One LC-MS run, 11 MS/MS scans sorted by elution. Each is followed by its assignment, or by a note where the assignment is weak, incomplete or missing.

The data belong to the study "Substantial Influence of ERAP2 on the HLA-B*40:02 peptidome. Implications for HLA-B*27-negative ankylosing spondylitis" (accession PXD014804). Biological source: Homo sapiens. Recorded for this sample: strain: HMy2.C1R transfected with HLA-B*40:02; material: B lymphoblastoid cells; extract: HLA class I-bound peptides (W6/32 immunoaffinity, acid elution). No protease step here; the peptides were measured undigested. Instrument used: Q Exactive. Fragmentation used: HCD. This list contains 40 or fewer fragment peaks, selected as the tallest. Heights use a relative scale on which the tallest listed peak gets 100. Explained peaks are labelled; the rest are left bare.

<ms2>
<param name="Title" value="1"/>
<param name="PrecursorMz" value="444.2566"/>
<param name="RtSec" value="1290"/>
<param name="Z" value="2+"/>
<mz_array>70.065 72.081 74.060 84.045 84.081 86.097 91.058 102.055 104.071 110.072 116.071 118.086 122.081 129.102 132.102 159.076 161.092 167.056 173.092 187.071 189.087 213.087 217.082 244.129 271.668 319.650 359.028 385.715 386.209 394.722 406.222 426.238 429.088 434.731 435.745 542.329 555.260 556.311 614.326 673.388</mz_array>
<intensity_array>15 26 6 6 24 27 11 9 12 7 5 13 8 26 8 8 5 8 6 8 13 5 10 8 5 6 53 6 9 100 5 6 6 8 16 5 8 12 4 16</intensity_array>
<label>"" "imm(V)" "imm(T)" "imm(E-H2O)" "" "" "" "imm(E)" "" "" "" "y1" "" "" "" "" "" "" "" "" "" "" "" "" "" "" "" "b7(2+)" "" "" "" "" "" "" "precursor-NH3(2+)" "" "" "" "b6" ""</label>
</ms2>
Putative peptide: REVAGTRV
Reliability: good, 90%

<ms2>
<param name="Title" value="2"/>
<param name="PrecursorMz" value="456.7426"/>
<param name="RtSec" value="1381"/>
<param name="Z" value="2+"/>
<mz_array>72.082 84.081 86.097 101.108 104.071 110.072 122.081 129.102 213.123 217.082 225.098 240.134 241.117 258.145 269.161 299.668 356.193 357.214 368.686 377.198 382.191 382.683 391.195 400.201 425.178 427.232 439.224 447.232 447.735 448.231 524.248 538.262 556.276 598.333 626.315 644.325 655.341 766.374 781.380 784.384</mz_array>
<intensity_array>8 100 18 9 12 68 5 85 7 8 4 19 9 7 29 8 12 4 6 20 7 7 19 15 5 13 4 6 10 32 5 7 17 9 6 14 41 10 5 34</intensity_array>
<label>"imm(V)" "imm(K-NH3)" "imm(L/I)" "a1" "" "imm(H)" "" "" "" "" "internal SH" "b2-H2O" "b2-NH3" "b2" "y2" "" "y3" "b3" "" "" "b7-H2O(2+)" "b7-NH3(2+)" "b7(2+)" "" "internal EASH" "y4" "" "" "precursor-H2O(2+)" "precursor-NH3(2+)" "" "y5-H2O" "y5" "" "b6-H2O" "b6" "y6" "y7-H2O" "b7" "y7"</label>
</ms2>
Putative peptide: KEVEASHL
Reliability: firm, 99%

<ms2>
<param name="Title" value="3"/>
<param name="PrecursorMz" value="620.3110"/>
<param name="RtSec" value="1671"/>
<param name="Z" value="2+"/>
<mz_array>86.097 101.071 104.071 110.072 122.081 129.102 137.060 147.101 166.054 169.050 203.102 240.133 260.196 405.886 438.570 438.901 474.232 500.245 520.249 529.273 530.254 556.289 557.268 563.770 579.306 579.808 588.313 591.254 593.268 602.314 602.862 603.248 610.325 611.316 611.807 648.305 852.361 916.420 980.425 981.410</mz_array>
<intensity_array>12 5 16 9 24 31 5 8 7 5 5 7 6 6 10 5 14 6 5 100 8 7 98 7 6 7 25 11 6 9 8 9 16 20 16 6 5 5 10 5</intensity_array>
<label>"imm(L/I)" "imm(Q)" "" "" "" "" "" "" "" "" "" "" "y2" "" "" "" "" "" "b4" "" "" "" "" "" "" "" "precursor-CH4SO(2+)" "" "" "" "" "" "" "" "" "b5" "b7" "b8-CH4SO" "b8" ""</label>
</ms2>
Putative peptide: REYAQGM[+15.9949]QKL
Reliability: good, 90%

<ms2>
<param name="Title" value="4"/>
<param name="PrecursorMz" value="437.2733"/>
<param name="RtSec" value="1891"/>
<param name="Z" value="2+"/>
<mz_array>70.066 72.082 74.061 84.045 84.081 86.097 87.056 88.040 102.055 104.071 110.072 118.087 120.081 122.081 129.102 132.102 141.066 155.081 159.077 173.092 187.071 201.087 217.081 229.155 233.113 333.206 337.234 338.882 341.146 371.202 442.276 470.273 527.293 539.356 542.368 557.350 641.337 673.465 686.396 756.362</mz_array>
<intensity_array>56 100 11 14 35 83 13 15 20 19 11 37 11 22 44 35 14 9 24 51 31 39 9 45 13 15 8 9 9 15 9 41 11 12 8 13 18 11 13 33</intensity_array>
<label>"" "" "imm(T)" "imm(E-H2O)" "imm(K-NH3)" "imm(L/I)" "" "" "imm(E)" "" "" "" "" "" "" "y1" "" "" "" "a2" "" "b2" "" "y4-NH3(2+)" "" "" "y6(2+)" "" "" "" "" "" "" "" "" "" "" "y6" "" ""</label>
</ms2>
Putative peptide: AEAKITKL
Reliability: tentative, 50%

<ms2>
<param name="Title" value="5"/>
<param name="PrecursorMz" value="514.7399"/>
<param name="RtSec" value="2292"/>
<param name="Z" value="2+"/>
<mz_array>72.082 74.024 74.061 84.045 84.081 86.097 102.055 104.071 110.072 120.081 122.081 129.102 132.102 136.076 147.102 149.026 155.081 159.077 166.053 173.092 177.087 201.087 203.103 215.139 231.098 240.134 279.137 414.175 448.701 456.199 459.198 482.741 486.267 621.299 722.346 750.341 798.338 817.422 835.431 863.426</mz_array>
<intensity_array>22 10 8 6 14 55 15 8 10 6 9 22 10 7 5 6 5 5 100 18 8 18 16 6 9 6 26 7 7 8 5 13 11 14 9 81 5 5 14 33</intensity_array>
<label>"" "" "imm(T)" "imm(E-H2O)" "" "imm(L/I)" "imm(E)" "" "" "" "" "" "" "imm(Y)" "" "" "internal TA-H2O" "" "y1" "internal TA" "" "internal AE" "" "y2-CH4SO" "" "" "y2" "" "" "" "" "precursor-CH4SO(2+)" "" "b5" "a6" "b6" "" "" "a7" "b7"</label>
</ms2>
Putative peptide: REYTAEIM[+15.9949]
Reliability: good, 85%

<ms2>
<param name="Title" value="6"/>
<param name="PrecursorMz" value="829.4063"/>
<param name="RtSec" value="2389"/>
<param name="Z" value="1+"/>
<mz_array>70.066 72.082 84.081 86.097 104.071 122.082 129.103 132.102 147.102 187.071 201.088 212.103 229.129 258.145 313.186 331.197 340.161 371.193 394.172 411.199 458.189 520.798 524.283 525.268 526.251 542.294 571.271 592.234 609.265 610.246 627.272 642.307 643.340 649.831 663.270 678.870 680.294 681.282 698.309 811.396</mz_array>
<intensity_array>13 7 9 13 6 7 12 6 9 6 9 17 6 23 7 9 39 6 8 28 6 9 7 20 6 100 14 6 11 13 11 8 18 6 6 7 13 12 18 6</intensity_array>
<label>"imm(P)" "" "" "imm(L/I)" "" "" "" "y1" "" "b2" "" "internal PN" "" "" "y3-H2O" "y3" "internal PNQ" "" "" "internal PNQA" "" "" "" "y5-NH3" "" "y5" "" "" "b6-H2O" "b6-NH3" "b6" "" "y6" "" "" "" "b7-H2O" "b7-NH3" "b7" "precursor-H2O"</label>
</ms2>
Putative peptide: GETPNQAL
Reliability: firm, 99%

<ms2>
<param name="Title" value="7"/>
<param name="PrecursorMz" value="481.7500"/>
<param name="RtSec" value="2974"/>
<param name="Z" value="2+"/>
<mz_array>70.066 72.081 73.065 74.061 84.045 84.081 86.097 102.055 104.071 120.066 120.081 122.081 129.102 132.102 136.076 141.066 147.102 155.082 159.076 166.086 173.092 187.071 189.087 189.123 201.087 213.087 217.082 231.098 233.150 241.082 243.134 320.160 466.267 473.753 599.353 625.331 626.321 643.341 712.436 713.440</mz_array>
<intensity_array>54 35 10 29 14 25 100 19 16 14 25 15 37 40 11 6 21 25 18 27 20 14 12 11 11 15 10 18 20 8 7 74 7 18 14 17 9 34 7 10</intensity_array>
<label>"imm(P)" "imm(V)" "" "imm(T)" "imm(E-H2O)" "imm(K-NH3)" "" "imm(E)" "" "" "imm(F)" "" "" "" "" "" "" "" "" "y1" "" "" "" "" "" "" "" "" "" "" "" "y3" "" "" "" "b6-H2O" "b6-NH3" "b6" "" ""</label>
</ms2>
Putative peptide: KEQGTVPGF
Reliability: good, 90%

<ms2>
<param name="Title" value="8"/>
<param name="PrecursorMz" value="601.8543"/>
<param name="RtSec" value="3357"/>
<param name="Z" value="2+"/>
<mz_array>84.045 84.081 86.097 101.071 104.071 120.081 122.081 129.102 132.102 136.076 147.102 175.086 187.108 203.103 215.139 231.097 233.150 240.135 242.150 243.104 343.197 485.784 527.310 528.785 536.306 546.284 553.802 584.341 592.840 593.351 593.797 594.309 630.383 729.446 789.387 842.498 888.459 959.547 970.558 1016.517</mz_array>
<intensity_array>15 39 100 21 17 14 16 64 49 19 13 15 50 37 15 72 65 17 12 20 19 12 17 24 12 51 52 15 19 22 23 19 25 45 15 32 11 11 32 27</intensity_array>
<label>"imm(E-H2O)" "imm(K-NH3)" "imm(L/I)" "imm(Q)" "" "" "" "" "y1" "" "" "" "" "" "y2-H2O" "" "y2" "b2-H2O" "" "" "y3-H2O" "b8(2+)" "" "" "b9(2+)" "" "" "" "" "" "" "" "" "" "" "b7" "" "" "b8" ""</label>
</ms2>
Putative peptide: KEKTELLQTL
Reliability: good, 90%

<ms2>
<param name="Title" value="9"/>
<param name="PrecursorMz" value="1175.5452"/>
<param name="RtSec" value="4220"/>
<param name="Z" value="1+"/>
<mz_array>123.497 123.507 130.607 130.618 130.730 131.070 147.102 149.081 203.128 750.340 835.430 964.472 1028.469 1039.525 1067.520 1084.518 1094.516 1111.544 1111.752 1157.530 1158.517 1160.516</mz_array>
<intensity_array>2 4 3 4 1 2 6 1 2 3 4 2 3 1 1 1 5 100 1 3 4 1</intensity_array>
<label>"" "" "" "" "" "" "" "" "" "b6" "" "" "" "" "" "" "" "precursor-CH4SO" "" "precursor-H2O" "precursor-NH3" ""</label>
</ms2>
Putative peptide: REYTAEIM[+15.9949]F
Reliability: tentative, 60%

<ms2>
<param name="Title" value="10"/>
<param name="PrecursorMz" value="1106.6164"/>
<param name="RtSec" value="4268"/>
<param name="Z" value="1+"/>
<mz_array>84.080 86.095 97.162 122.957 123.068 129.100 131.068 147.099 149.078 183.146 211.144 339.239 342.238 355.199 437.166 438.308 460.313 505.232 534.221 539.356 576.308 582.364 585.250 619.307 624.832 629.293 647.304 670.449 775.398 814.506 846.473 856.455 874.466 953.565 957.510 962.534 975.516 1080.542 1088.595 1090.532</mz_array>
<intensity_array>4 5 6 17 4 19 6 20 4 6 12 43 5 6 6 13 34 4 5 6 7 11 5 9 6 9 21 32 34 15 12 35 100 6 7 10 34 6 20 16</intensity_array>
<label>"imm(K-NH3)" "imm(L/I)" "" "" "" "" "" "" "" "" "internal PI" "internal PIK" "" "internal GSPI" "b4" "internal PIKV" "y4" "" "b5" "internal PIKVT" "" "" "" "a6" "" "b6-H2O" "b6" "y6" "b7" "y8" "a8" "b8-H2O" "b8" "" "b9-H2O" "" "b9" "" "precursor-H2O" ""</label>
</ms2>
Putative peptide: YEGSPIKVTL
Reliability: good, 90%

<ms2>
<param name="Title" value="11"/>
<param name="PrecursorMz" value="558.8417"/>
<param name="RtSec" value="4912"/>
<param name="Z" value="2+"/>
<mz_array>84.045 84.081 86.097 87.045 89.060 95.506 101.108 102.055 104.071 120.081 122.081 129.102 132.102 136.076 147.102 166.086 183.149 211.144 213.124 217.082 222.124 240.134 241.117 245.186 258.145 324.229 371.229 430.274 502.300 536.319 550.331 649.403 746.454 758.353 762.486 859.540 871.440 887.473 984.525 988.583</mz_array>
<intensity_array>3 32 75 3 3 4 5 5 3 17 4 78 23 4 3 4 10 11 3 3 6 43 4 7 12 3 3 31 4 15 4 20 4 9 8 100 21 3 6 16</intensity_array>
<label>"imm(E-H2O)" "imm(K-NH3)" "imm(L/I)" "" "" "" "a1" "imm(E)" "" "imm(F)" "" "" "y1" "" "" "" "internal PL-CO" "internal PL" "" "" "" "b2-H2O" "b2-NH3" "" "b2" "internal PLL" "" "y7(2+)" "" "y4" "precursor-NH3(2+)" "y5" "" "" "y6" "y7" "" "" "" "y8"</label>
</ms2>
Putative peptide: KEPLLTFRL
Reliability: firm, 99%